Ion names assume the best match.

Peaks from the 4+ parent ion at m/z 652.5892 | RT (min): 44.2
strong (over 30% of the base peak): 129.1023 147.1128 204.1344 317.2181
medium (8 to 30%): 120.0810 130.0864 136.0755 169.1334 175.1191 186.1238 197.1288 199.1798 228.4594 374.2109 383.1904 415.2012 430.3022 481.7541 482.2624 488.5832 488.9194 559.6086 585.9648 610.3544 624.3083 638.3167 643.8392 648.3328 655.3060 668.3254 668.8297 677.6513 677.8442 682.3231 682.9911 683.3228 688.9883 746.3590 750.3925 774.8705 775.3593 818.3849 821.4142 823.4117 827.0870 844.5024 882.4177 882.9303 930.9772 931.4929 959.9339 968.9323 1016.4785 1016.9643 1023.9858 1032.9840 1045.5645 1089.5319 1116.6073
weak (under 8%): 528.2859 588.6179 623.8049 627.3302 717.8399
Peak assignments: y1 +K = 147.1128, y2 +G = 204.1344, y3 +I = 317.2181, y4 +I = 430.3022, y8 = 844.5024, y10 +NS = 1045.5645, y11 +A = 1116.6073, y12^2+ +H = 627.3302, y16^2+ = 823.4117, y18^2+ +SQ = 930.9772, y24^3+ = 827.0870, b6 = 610.3544, b7^2+ +H = 374.2109, b9^2+ +SQ = 481.7541, b13^2+ = 677.8442, b14^2+ +H = 746.3590, b16^3+ +AN = 559.6086, b17^2+ +S = 882.4177, b17^3+ = 588.6179, b19^3+ +PC = 655.3060, b20^2+ +T = 1032.9840, b20^3+ = 688.9883, b21^2+ +I = 1089.5319, y1-H2O = 129.1023, y1-NH3 = 130.0864, y2-H2O = 186.1238, b13-H2O^2+ = 668.8297, b20-H2O^2+ = 1023.9858, parent-NH3^4+ = 648.3328, int(PV-CO) = 169.1334, int(PV) = 197.1288, int(PVGE) = 383.1904, int(PCTI) = 415.2012, int(PVGEV) = 482.2624, int(PCTII) = 528.2859, imm F = 120.0810
Top hit: KPVGEVHSQFSTGHANSPCTIIIGK (high, 99%)
Modifications: none
Theoretical neutral mass: 2606.3275 Da
Precursor error: +0.1 ppm
Intensity explained: 67%
Bond coverage: 15 of 24
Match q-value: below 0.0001
Protein: Proliferation marker protein Ki-67 (MKI67, P46013)
Species: Homo sapiens
Observed mass: 2606.328 Da
Order not shown by the fragments: P2-V6, S8-Q9, F10-G13, P18-C19

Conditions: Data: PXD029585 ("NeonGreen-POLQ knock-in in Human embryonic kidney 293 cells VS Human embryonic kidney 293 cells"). The sample under study is from Homo sapiens. Sample details: strain: HEK-293T; material: nuclear extract; extract: mNeonGreen-Trap immunoprecipitation. The protein sample was treated with trypsin for digestion. MS2 spectra: HCD, acquired on Orbitrap Exploris 480.